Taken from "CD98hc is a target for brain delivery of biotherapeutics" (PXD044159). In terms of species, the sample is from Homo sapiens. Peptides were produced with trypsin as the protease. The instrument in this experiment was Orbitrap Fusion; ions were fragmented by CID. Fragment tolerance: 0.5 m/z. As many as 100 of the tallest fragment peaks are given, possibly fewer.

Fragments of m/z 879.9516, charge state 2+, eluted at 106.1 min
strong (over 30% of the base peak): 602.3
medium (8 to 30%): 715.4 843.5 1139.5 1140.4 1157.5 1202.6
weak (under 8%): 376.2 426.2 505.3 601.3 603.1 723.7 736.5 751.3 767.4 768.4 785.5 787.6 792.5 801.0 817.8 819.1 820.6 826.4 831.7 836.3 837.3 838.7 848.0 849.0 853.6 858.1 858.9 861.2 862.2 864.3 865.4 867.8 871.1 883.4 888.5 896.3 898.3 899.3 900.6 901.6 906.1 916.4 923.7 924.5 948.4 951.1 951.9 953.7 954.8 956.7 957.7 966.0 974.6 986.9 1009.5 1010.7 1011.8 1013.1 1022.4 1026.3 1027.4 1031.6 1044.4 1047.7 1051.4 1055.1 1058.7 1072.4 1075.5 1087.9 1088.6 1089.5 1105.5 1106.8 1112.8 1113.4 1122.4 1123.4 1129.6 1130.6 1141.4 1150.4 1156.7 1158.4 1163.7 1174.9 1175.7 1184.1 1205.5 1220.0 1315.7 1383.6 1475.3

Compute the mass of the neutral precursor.
(m/z − 1.00728) × 2 = 1757.889 Da.

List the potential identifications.
EQWLNNMQIPEK[TMT6plex] (confidence 99%)

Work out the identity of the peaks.
m/z 602.3: y3
m/z 1140.4: b9-NH3
m/z 1157.5: b9
m/z 1139.5: b9-H2O
m/z 715.4: y4
m/z 1202.6: y8
m/z 843.5: y5
m/z 898.3: b7-H2O
m/z 751.3: y10^2+
m/z 1088.6: y7
m/z 1027.4: b8-NH3
m/z 376.2: y1
m/z 974.6: y6
m/z 1044.4: b8
m/z 1141.4: b9-NH3 13C
m/z 916.4: b7
m/z 767.4: b6-H2O
m/z 1158.4: b9 13C
m/z 426.2: b3-H2O
m/z 1315.7: y9
m/z 1383.6: b11
m/z 785.5: b6
m/z 1089.5: y7 13C

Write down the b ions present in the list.
b6, b7, b8, b9 and b11.

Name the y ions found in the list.
y1, y3, y4, y5, y6, y7, y8, y9 and y10.

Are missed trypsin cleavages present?
None were missed.

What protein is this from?
Spectrin beta chain, non-erythrocytic 1 (SPTBN1, Q01082), residues 869 to 880.